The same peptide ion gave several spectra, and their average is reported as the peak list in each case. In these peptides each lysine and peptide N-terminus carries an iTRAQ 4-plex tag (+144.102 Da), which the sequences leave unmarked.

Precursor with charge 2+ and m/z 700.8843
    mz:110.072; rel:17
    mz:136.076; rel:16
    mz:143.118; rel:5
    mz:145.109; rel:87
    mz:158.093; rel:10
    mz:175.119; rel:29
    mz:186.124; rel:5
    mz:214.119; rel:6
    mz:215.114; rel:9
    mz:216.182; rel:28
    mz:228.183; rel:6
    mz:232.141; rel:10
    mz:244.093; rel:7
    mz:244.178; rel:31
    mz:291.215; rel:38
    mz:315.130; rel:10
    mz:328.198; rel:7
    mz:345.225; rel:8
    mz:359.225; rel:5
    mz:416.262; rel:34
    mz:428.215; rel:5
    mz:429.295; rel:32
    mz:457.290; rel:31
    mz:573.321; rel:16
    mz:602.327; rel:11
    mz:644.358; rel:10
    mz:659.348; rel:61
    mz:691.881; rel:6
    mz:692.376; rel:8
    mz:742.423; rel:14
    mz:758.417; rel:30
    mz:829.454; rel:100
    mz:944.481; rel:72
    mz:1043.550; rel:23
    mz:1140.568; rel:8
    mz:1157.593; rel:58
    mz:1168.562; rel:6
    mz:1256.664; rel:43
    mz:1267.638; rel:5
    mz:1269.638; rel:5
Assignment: VNVDAVGGEALGR [99%]
Intensity explained: 81%
Matched peaks: 145.109: tag ion | 158.093: y1-NH3 | 175.119: y1 | 186.124: int. NV-CO | 214.119: int. NV | 215.114: y2-NH3 | 216.182: a1 | 232.141: y2 | 244.093: int. GGE | 244.178: b1 | 315.130: int. GGEA | 328.198: y3-NH3 | 345.225: y3 | 416.262: y4 | 429.295: a3 | 457.290: b3 | 602.327: y6 | 659.348: y7 | 691.881: precursor-H2O^2 | 692.376: precursor-NH3^2 | 742.423: b6 | 758.417: y8 | 829.454: y9 | 944.481: y10 | 1043.550: y11 | 1140.568: y12-NH3 | 1157.593: y12

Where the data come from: Taxonomy: Plasmodium falciparum. Dissociation method: HCD.